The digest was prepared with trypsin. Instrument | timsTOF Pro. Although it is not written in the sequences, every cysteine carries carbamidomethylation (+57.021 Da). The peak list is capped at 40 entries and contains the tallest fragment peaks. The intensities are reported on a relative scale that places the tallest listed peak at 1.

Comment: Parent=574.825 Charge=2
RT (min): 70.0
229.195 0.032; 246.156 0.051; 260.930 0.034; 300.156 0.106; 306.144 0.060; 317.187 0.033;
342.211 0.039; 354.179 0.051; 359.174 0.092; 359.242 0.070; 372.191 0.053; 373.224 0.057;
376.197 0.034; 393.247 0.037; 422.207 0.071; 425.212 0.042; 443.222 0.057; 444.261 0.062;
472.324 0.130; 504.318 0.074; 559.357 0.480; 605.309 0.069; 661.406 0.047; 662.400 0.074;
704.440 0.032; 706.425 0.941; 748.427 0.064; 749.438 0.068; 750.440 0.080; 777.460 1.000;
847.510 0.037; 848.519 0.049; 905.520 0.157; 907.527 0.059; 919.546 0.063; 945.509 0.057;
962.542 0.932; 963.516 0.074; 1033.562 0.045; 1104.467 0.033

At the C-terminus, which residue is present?
Residue: arginine (R).

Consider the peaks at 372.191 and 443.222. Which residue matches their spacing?
Gap of 71.031 observed, consistent with residue mass 71.037 for alanine (A).

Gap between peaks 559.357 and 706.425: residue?
Observed 147.068, residue mass 147.068, matched to phenylalanine (F).

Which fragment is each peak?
[(246.16, "y2 +AR"), (359.24, "y3 +I"), (472.32, "y4 +L"), (559.36, "y5 +S"), (706.43, "y6 +F"), (777.46, "y7 +A"), (905.52, "y8 +Q"), (962.54, "y9 +G"), (372.19, "b4"), (443.22, "b5 +A"), (342.21, "y3-NH3"), (444.26, "y8-H2O++"), (945.51, "y9-NH3"), (354.18, "b4-H2O"), (425.21, "b5-H2O"), (306.14, "int(AFS)")]

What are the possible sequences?
SVGQAFSLIAR [firm, 99%]